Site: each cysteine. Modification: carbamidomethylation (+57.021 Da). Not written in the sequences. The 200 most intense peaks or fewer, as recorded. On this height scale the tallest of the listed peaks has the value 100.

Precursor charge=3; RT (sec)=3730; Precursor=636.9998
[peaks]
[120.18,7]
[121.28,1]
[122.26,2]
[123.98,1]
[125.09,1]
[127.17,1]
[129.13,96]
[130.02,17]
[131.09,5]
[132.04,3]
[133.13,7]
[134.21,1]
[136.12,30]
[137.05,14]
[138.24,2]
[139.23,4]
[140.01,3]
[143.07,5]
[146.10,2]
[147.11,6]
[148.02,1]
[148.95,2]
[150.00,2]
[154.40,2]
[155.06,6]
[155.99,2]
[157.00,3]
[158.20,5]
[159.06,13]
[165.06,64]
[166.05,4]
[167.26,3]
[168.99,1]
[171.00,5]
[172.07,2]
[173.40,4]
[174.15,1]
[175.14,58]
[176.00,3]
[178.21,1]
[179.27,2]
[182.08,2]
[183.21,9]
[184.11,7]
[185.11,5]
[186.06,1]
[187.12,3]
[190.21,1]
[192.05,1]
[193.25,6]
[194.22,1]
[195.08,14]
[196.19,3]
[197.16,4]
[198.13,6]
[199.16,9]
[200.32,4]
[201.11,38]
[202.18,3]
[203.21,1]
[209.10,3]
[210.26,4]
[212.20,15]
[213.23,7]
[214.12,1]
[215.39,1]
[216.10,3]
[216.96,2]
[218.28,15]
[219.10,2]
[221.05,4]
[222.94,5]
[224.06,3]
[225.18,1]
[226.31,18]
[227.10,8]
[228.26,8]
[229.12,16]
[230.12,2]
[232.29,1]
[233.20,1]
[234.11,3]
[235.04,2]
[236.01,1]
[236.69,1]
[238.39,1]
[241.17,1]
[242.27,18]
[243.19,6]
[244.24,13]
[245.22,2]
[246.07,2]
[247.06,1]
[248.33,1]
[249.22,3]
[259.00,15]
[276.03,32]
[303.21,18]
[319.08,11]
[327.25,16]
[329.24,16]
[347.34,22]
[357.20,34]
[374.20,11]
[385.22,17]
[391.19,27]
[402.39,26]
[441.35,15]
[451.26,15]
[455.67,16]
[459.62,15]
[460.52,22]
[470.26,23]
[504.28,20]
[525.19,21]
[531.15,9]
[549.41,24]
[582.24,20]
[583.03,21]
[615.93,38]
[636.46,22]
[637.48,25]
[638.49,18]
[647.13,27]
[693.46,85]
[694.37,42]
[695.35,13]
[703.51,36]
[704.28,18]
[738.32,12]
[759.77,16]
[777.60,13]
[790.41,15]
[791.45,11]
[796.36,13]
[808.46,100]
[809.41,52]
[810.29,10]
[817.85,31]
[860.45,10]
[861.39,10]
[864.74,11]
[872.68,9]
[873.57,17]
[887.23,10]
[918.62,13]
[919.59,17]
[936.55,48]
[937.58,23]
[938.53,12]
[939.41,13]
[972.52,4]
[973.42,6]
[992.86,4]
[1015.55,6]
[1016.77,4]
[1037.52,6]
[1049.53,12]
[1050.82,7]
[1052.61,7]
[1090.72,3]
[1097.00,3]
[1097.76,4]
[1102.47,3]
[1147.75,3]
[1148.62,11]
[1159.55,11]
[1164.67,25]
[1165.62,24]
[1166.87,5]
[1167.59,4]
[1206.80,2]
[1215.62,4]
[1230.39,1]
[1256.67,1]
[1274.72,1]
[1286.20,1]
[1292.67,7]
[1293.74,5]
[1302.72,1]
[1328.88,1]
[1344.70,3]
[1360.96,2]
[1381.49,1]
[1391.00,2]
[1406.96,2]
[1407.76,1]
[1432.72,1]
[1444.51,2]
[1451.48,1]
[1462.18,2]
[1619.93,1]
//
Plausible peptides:
1. M(+15.99)QDILKDIQDGSFVKR	99%
Calculated monoisotopic mass: 1907.9775 Da | Mass error: +0.0 ppm | Backbone bonds with an ion: 13 of 15 | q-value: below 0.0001 | Protein: Ketol-acid reductoisomerase (NADP(+)) (ilvC, A0QUX8) | Order taken from the database: M1-Q2, G11-S12
Ion assignments:
- 158.20: y1-17
- 175.14: y1
- 276.03: b2
- 303.21: y2
- 347.34: y6(2+)
- 374.20: b3-17
- 391.19: b3
- 402.39: y3
- 504.28: b4
- 525.19: y9(2+)
- 549.41: y4
- 583.03: y10(2+)
- 647.13: y11(2+)
- 693.46: y6
- 694.37: y6 13C
- 703.51: y12(2+)
- 808.46: y7
- 809.41: y7 13C
- 817.85: y14(2+)
- 860.45: b7
- 872.68: y15-18(2+)
- 936.55: y8
- 937.58: y8 13C
- 973.42: b8
- 1049.53: y9
- 1164.67: y10
- 1292.67: y11
- 1293.74: y11 13C

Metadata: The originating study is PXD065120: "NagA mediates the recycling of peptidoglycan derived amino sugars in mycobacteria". Taxonomy: Mycolicibacterium smegmatis. Recorded for this sample: material: whole cells; medium: Middlebrook 7H9; time: mid-exponential phase (OD600 0.8); genotype: wild type. Enzyme used for proteolysis: trypsin. Instrument used: Orbitrap Fusion. Fragment tolerance: 0.5 m/z.